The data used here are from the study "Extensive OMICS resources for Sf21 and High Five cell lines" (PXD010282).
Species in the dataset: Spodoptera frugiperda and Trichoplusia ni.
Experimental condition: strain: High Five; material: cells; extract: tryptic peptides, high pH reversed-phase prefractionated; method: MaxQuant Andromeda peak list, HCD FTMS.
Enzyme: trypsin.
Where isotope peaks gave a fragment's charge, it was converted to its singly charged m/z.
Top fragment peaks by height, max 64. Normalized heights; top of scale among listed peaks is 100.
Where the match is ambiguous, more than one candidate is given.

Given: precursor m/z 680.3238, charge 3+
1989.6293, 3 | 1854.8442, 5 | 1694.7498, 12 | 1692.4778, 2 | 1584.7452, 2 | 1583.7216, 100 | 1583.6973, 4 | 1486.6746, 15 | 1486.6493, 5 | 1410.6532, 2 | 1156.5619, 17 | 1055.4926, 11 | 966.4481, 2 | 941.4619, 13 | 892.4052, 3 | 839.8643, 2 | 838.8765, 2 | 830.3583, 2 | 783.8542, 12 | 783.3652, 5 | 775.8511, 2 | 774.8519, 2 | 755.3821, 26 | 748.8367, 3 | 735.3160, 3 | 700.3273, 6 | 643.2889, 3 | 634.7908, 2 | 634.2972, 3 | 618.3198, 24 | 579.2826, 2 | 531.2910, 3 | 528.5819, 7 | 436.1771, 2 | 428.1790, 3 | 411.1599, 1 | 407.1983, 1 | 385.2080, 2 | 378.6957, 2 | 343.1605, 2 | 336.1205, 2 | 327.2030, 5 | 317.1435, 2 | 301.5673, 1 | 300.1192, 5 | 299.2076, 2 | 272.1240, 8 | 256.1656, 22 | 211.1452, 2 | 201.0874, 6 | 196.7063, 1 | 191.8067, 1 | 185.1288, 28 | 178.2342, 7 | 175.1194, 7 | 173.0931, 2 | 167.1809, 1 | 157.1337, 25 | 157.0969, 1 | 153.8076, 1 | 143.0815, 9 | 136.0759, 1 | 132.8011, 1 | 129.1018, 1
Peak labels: y1 +R (175.1194), y4 +NLE (531.2910), y5 +S (618.3198), y6 +H (755.3821), y7 +W (941.4619), y8 +N (1055.4926), y9 +T (1156.5619), y11^2+ +DQ (700.3273), y12 +S (1486.6746), y13 +P (1583.7216), y15^2+ +AE (892.4052), y16 +A (1854.8442), b2 +AL (185.1288), b3 +A (256.1656), b4 +A (327.2030), y10-17^2+ (634.2972), y13-18^2+ (783.3652), y13-17^2+ (783.8542), y14-18 (1694.7498), b10-18 (966.4481), a2 (157.1337), a4 (299.2076), int AA (143.0815), int AE-28 (173.0931), int AE (201.0874), int AAE (272.1240), int PSD (300.1192), int LAAE (385.2080), int PSDQ (428.1790)
Match: ALAAEPSDQTNWHSNLER
Match confidence: 99%
Runners-up: n/a
Calculated monoisotopic mass: 2037.9504 Da; Mass error: -0.4 ppm; Bonds covered: 13 of 17; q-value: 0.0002; From protein: phosphatidylinositol-3,5-bisphosphate 3-phosphatase (LOC113503028, A0A7E5WIU0); Position in protein: 398-415; Protein's organism: Trichoplusia ni; Neutral mass: 2037.950 Da